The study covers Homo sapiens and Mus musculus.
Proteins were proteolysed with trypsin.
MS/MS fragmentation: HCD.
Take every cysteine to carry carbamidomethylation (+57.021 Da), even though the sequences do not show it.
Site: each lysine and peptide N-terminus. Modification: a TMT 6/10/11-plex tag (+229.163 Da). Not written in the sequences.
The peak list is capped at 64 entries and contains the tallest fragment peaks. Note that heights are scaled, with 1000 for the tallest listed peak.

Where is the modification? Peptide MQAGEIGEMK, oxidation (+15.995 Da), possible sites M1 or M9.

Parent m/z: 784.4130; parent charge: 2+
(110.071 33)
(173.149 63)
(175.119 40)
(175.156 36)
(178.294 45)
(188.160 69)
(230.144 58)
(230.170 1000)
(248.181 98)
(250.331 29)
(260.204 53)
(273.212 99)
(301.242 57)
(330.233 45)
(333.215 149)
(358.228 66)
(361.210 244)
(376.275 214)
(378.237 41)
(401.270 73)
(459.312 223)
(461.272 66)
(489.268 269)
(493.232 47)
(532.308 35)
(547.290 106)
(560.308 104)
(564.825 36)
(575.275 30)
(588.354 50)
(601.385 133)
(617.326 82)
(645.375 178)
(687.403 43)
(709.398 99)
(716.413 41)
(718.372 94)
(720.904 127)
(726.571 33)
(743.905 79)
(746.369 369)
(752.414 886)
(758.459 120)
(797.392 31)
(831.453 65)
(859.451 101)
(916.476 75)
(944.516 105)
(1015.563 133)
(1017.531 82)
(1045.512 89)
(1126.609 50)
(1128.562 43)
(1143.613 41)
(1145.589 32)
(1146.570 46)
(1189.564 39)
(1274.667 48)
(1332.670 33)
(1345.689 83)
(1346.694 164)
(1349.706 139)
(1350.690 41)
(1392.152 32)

b(1) at 361.210, b(2) at 489.268 and b(5) at 746.369 can be matched with the modification on M9, but not with it on M1. The modified site is M9, giving MQAGEIGEM(+15.99)K.

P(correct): 0.99
Interpreted peaks: 230.170 tag ion | 333.215 a(1) | 361.210 b(1) | 376.275 y(1) | 459.312 y(2)-CH4SO | 461.272 a(2) | 489.268 b(2) | 532.308 a(3) | 560.308 b(3) | 588.354 y(3)-CH4SO | 617.326 b(4) | 645.375 y(4)-CH4SO | 718.372 a(5) | 746.369 b(5) | 752.414 precursor-CH4SO++ | 758.459 y(5)-CH4SO | 831.453 a(6) | 859.451 b(6) | 916.476 b(7) | 1015.563 y(8)-CH4SO | 1045.512 b(8) | 1143.613 y(9)-CH4SO